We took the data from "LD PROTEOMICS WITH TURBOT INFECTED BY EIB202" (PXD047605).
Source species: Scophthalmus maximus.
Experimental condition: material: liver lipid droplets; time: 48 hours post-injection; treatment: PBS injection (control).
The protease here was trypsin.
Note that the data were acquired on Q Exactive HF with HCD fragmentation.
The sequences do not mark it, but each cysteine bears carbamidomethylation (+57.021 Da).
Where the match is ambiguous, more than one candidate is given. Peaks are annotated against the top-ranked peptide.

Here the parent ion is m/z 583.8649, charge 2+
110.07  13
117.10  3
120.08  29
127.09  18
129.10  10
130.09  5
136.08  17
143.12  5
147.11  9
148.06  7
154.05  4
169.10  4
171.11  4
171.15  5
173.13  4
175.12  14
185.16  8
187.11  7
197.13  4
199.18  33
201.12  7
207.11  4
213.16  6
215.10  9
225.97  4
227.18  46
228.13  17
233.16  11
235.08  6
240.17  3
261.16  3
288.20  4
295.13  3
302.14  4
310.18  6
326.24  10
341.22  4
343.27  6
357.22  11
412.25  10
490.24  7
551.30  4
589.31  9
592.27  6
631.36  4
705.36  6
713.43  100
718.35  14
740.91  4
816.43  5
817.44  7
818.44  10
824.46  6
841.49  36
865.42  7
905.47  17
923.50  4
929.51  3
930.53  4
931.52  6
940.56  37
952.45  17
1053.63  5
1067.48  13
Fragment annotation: [(175.12, "y1 +R"), (288.20, "y2 +L"), (713.43, "y6"), (357.22, "y6^2"), (841.49, "y7 +Q"), (940.56, "y8 +V"), (1053.63, "y9 +L"), (227.18, "b2 +IL"), (326.24, "b3 +V"), (824.46, "y7-17"), (412.25, "y7-18^2"), (199.18, "a2"), (173.13, "int(TV-28)"), (185.16, "int(LV-28)"), (201.12, "int(TV)"), (213.16, "int(LV)"), (228.13, "int(VQ)"), (341.22, "int(LVQ)")]
Best hit: ILVQPQTVLR 0.99
Modifications: none
Chemical formula: C53H95N15O14
Theoretical neutral mass: 1165.7183 Da
Precursor mass error: -2.6 ppm
Bonds covered: 6 of 9
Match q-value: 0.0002
Neutral mass: 1165.715 Da